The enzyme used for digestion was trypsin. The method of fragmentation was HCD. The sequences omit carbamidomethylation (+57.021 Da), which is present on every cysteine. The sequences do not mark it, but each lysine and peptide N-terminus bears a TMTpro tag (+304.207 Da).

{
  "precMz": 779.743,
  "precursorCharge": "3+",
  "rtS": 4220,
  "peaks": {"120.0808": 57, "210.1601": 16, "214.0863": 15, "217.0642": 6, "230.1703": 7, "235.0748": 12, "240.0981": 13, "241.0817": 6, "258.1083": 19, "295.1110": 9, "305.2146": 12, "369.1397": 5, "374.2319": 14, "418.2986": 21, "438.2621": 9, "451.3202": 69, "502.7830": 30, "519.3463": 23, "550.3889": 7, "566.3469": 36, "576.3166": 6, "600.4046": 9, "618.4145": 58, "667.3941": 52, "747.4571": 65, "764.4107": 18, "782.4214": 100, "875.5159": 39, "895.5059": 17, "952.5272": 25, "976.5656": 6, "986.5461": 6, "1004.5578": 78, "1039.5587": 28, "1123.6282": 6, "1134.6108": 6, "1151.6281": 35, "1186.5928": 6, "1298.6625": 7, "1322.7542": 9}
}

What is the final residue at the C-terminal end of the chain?
Lysine (K)

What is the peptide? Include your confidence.
LTVEQEFM[+15.9949]SGIDTDK
Conf.: very strong

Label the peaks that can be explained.
mz,ion
782.42,y4
1004.56,b6
451.32,y1
747.46,b4
618.41,b3
120.08,immonium F
667.39,y3
875.52,b5
566.35,y2
1151.63,b7
1039.56,y7
952.53,y6
519.35,b2
418.30,b1
258.11,int. EQ
764.41,y4-H2O
895.51,y5
240.10,int. EQ-H2O
305.21,tag ion
235.07,int. M[+15.9949]S
295.11,int. FM[+15.9949]
600.40,b3-H2O
1298.66,b8
986.55,b6-H2O
1186.59,y8
217.06,int. M[+15.9949]S-H2O
1134.61,b7-NH3
1123.63,a7
976.57,a6

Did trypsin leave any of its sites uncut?
No site was missed.

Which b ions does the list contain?
b1, b2, b3, b4, b5, b6, b7 and b8.